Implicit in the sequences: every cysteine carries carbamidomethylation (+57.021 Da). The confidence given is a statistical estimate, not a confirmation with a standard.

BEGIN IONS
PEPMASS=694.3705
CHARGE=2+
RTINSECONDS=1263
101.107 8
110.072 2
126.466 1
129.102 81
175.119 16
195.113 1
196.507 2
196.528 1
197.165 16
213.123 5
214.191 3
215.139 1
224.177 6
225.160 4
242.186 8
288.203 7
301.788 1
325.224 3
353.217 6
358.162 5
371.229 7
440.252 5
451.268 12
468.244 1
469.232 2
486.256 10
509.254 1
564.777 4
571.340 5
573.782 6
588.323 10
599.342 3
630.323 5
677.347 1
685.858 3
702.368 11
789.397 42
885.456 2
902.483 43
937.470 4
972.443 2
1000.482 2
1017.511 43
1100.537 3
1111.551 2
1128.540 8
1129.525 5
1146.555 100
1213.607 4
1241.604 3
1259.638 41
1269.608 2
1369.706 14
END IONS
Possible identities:
1. KIEDLSNHYIR - confident
Mods: none
Bonds covered: 10 of 10
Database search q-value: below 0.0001
Source protein: Alanine--tRNA ligase (ALA1, A0A8S8ZG11)
Precursor neutral mass: 1386.726 Da
Explained peaks:
175.12	y1
288.20	y2
451.27	y3
588.32	y4
702.37	y5
789.40	y6
902.48	y7
1017.51	y8
509.25	y8++
1146.56	y9
573.78	y9++
1259.64	y10
630.32	y10++
242.19	b2
371.23	b3
486.26	b4
599.34	b5
937.47	b8
1100.54	b9
885.46	y7-NH3
1000.48	y8-NH3
1128.54	y9-H2O
1129.53	y9-NH3
564.78	y9-H2O++
224.18	b2-H2O
225.16	b2-NH3
353.22	b3-H2O
468.24	b4-H2O
101.11	a1
214.19	a2
685.86	p-NH3++
358.16	internal IED
110.07	imm. H

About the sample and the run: The origin of the sample is Sordaria macrospora. The sample: strain: R19027 (wild type); genotype: wild type; genome: PRJNA391581; material: mycelium; time: 7 days; medium: BMM liquid medium; method: trypsin digestion, pH 8. Peptides were produced with trypsin as the protease.